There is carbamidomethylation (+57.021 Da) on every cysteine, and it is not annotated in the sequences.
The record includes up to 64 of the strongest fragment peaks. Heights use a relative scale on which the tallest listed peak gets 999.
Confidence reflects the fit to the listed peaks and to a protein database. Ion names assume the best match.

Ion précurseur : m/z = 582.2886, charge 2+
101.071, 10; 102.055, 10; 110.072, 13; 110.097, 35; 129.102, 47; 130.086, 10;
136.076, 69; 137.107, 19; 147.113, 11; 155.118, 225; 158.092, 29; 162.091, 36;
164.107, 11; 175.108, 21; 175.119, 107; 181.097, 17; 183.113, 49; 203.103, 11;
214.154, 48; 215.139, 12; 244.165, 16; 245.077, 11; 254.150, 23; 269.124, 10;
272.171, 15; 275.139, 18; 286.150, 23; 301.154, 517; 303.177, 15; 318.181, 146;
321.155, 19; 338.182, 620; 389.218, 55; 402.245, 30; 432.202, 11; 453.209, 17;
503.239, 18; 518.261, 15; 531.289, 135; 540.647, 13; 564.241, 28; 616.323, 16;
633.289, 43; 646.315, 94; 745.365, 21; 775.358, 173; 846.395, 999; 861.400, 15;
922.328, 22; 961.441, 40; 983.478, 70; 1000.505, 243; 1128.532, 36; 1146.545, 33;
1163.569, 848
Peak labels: nothing assigned
Proposed peptides: no peptide assigned
Neutral mass: 1162.563 Da

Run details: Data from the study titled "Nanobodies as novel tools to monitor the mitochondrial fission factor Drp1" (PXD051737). Material from Homo sapiens was analysed. Conditions of this sample: strain: HEK293; material: cell lysate pull-down (bound fraction); extract: nanotrap immunoprecipitation. Digestion was done with trypsin. For these measurements the instrument was Q Exactive HF. Fragments with a clear isotope pattern were recalculated as singly charged ions.